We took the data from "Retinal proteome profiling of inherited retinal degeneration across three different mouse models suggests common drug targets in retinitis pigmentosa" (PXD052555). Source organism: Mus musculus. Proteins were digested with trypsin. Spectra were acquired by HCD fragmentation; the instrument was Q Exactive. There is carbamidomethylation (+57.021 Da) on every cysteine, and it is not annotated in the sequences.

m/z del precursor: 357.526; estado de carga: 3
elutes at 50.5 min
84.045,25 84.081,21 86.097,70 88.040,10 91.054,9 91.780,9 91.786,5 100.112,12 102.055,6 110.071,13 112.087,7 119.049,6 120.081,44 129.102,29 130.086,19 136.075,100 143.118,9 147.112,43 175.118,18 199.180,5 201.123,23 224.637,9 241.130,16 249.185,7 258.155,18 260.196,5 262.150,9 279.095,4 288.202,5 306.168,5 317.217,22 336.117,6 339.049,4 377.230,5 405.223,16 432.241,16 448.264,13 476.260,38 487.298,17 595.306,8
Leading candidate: TRFAYDGLK (prob. 0.99)
Modifications: none | Calculated monoisotopic mass: 1069.5556 Da | Intensity explained: 72% | Source protein: NADH-ubiquinone oxidoreductase 75 kDa subunit, mitochondrial (Ndufs1, Q91VD9) | Residues: 290-298 | Observed mass: 1069.556 Da
Peaks accounted for: 147.112 -> y1 | 260.196 -> y2 | 317.217 -> y3 | 432.241 -> y4 | 595.306 -> y5 | 258.155 -> b2 | 405.223 -> b3 | 476.260 -> b4 | 129.102 -> y1-H2O | 130.086 -> y1-NH3 | 241.130 -> b2-NH3 | 377.230 -> a3 | 448.264 -> a4 | 279.095 -> internal YD | 336.117 -> internal YDG | 84.081 -> K-NH3 immonium | 86.097 -> L/I immonium | 88.040 -> D immonium | 112.087 -> R-NH3 immonium | 120.081 -> F immonium | 136.075 -> Y immonium